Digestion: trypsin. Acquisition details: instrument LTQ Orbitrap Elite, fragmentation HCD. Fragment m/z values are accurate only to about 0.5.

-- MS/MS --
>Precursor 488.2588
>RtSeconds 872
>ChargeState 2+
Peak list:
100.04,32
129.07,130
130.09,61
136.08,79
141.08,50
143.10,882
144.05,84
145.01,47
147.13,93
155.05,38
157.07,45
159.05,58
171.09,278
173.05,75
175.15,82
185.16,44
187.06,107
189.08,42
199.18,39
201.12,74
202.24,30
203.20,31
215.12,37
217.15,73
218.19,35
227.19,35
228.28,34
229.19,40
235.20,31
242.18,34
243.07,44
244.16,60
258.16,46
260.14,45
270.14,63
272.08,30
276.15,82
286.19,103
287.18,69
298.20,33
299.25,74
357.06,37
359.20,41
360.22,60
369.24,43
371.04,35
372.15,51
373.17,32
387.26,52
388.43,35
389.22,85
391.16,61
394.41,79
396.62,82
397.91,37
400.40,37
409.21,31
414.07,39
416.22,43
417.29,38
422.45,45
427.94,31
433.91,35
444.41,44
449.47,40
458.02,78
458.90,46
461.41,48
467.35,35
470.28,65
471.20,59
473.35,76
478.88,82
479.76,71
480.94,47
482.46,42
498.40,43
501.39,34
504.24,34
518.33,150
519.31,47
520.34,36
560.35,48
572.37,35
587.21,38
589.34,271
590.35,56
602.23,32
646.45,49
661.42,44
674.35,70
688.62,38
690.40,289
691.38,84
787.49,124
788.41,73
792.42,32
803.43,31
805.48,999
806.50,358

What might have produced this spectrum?
AVDTAEITR
Chance of being right: 99%

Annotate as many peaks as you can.
y7 = 805.48 | a2 = 143.10 | y7 M+1 = 806.50 | y6 = 690.40 | b2 = 171.09 | y5 = 589.34 | y4 = 518.33 | y7-H2O = 787.49 | b3 = 286.19 | y3 = 389.22 | y6 M+1 = 691.38 | y2 = 276.15 | y1 = 175.15 | y5 M+1 = 590.35 | b4 = 387.26 | y4 M+1 = 519.31 | b4-H2O = 369.24 | b6 = 587.21 | y5-NH3 = 572.37

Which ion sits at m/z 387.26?
The ion at m/z 387.26 is b4, corresponding to the first 4 residues (AVDT), charge 1+.

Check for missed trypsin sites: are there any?
No, none.